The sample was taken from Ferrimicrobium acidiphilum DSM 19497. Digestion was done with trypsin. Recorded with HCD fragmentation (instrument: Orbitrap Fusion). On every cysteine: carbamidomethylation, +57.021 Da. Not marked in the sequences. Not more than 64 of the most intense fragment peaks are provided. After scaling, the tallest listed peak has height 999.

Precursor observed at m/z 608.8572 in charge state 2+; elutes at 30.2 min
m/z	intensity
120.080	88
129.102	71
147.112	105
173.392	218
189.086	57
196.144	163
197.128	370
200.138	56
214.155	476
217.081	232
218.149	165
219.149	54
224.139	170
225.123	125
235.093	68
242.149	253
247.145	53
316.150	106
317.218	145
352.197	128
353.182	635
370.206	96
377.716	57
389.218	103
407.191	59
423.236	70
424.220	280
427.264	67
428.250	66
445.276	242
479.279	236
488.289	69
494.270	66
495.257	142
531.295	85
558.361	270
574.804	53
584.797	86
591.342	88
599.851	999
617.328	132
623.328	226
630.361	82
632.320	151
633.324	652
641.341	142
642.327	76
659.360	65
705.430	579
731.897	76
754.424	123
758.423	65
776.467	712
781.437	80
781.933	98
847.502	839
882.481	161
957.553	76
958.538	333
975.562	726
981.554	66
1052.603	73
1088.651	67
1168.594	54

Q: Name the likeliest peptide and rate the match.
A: QLQAAFIQVAK - 0.99

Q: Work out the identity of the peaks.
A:
| m/z | ion |
|---|---|
| 120.080 | imm F |
| 129.102 | y1-H2O |
| 147.112 | y1 |
| 200.138 | y2-H2O |
| 214.155 | a2 |
| 218.149 | y2 |
| 224.139 | b2-H2O |
| 225.123 | b2-NH3 |
| 242.149 | b2 |
| 317.218 | y3 |
| 352.197 | b3-H2O |
| 353.182 | b3-NH3 |
| 370.206 | b3 |
| 389.218 | internal FIQ |
| 423.236 | b4-H2O |
| 424.220 | b4-NH3 |
| 427.264 | y4-H2O |
| 428.250 | y4-NH3 |
| 445.276 | y4 |
| 488.289 | y9++ |
| 494.270 | b5-H2O |
| 495.257 | b5-NH3 |
| 558.361 | y5 |
| 599.851 | precursor-H2O++ |
| 641.341 | b6-H2O |
| 642.327 | b6-NH3 |
| 659.360 | b6 |
| 705.430 | y6 |
| 754.424 | b7-H2O |
| 776.467 | y7 |
| 847.502 | y8 |
| 882.481 | b8-H2O |
| 958.538 | y9-NH3 |
| 975.562 | y9 |
| 981.554 | b9-H2O |
| 1088.651 | y10 |

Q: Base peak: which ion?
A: At m/z 599.851: precursor-H2O++, corresponding to the whole peptide after loss of water.

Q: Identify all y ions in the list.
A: y1, y2, y3, y4, y5, y6, y7, y8, y9 and y10.